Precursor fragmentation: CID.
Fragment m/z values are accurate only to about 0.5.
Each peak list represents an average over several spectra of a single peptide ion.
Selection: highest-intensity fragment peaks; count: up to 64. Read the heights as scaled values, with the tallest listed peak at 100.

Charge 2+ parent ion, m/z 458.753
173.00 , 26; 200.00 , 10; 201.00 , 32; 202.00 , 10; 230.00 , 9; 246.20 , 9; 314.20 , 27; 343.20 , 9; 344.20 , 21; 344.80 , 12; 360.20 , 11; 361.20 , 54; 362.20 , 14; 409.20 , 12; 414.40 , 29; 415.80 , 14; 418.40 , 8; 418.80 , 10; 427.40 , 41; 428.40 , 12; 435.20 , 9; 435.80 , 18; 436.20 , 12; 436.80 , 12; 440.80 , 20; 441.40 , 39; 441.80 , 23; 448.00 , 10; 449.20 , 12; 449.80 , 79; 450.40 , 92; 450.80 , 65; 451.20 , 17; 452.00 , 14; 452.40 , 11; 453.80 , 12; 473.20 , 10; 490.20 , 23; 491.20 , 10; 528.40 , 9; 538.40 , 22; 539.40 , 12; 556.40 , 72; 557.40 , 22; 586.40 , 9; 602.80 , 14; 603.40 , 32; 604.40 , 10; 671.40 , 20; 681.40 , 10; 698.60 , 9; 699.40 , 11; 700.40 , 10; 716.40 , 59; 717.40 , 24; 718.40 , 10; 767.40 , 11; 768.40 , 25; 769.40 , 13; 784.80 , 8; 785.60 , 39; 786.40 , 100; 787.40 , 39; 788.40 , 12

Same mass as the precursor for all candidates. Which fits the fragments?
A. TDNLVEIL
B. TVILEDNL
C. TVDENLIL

The answer is B, TVILEDNL. Match counts for b and y ions: 4 for A, 11 for B and 3 for C.

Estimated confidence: 99%
Identified fragments: prec-H2O²⁺ = 449.80, b5 = 556.40, y6 = 716.40, y3 = 361.20, b4 = 427.40, y5 = 603.40, b3 = 314.20, b7-NH3 = 768.40, y6 iso1 = 717.40, y4 = 490.20, b5 iso1 = 557.40, b5-H2O = 538.40, y3-NH3 = 344.20, b6 = 671.40, y3 iso1 = 362.20, b7-NH3 iso1 = 769.40, b4 iso1 = 428.40, y6-NH3 = 699.40, b7-H2O = 767.40, y5 iso1 = 604.40, y4 iso1 = 491.20, y4-NH3 = 473.20, y2 = 246.20, y3-H2O = 343.20